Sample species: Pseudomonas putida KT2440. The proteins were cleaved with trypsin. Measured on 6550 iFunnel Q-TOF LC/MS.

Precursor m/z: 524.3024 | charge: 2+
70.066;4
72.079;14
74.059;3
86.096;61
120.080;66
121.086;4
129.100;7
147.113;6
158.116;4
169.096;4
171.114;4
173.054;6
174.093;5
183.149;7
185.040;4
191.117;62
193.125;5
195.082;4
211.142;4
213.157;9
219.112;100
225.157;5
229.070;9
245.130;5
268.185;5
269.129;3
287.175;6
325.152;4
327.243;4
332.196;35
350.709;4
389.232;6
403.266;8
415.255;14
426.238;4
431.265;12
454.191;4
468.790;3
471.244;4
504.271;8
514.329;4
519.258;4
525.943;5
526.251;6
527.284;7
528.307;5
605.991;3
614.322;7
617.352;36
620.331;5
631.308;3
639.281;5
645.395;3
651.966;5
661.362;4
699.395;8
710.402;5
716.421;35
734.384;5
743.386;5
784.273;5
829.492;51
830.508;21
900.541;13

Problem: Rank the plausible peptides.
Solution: FALVLDELK [99%]

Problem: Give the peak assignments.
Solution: y1 147.113, y4 504.271, y5 617.352, y6 716.421, y7(2+) 415.255, y8 900.541, b2 219.112, b3 332.196, b4 431.265, y6-17 699.395, a2 191.117, int LDEL 471.244, Imm-V 72.079, Imm-L/I 86.096, Imm-F 120.080

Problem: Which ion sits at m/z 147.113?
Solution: m/z 147.113 is y1: the last residue (K), charge 1+.

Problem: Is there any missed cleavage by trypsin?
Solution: It has none.

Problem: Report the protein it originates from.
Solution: Uncharacterized protein (PP_5737, A0A140FWU0), residues 112 to 120.

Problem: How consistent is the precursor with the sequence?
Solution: Theoretical m/z = 524.3079, thus error = -10.4 ppm.